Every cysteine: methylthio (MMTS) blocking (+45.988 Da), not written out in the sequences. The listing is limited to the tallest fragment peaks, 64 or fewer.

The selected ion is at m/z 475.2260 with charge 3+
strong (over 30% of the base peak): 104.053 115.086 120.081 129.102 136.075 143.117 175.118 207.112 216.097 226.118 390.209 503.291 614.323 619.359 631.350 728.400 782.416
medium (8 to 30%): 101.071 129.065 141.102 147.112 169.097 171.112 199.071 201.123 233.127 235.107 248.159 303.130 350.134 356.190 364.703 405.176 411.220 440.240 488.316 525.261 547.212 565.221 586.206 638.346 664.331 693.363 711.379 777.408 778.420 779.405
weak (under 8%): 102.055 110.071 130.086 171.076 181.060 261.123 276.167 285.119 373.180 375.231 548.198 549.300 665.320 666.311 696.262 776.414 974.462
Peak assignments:
175.118,y1
276.167,y2
390.209,y3
503.291,y4
631.350,y5
728.400,y6
364.703,y6 2+
974.462,y8
216.097,b2
303.130,b3
565.221,b5
696.262,b6
373.180,y3-NH3
614.323,y5-NH3
711.379,y6-NH3
356.190,y6-NH3 2+
199.071,b2-NH3
285.119,b3-H2O
547.212,b5-H2O
548.198,b5-NH3
207.112,SF-CO internal
226.118,PQ internal
235.107,SF internal
350.134,SFD internal
101.071,immonium Q
104.053,immonium M
120.081,immonium F
Proposed peptide: TNSFDMPQLNTR, 99%
Modifications: none
Formula: C59H94N18O21S
Theoretical neutral mass: 1422.6562 Da
Precursor error: +0.0 ppm
Backbone bonds with an ion: 10 of 11
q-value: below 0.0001
Source protein: Protein PAL1 (PAL1, Q05518)
Location: 47-58
Order taken from the database: T1-N2

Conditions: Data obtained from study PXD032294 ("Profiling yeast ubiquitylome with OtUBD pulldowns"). Species: Saccharomyces cerevisiae. Conditions of this sample: material: whole cell lysate, affinity pulldown eluate; medium: YPD; time: mid-exponential phase. Proteolysis: trypsin. Instrument of acquisition: Q Exactive.